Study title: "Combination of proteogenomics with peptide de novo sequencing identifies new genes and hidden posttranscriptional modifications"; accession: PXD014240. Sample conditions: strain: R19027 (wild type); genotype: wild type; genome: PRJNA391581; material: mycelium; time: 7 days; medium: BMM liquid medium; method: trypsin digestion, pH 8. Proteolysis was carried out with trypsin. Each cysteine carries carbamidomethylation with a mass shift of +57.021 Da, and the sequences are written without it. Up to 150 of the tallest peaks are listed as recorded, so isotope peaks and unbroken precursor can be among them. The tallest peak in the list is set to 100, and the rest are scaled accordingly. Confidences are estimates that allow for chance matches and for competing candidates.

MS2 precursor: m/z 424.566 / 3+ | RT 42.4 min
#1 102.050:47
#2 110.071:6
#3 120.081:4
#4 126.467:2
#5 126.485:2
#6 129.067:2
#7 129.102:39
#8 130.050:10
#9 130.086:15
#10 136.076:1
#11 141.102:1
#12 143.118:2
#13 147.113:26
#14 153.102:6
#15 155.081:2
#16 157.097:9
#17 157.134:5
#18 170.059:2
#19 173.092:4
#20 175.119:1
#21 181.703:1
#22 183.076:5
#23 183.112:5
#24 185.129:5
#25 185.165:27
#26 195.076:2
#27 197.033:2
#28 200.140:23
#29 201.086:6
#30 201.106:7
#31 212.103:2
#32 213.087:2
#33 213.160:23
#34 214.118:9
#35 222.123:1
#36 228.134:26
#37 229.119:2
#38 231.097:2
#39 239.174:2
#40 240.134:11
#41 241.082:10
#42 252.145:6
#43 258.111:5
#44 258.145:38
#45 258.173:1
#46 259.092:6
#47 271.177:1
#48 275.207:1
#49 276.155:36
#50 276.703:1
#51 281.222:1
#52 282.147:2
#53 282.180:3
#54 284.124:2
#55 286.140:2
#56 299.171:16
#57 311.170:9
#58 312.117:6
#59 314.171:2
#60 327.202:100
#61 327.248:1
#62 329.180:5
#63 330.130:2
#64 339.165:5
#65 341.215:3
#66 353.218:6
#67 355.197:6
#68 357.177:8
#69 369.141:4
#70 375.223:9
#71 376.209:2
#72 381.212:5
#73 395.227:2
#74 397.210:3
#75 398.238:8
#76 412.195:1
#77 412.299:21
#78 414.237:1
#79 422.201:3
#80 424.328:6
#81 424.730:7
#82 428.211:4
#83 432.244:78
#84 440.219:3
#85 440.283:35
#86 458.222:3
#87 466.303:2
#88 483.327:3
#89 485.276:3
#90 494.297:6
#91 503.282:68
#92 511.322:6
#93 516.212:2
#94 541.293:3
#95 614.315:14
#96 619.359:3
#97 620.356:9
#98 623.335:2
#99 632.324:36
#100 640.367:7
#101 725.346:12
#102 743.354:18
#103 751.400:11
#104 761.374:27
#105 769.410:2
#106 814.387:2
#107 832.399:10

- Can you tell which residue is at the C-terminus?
  Lysine [K].

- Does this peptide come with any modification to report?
  The answer is no.

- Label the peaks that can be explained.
  y1: 147.11
y2: 276.16
y3: 375.22
y4: 432.24
y5: 503.28
y5++: 252.15
y6: 632.32
y7: 761.37
y8: 832.40
b2: 213.16
b3: 327.20
b4: 440.28
b5: 511.32
b6: 640.37
b7: 769.41
y1-H2O: 129.10
y1-NH3: 130.09
y2-H2O: 258.15
y4-H2O: 414.24
y5-H2O: 485.28
y6-H2O: 614.32
y7-H2O: 743.35
y8-H2O: 814.39
b5-NH3: 494.30
b6-NH3: 623.34
b7-H2O: 751.40
a2: 185.17
a5: 483.33
int. AG: 129.07
int. GV: 157.10
int. LA-CO: 157.13
int. AE-CO: 173.09
int. AE-H2O: 183.08
int. LA: 185.13
int. NL-CO: 200.14
int. AE: 201.09
int. VN: 214.12
int. NL: 228.13
int. VE: 229.12
int. EE-CO: 231.10
int. EE-H2O: 241.08
int. EE: 259.09
int. GVE: 286.14
int. NLA: 299.17
int. AEE-H2O: 312.12
int. LAE: 314.17
int. AEE: 330.13
int. EAGV: 357.18
int. VNLA: 398.24
int. NLAE: 428.21

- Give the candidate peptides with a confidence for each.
  LVNLAEEAGVEK, 99%

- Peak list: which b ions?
  b2, b3, b4, b5, b6 and b7.

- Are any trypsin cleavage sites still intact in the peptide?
  Zero missed sites.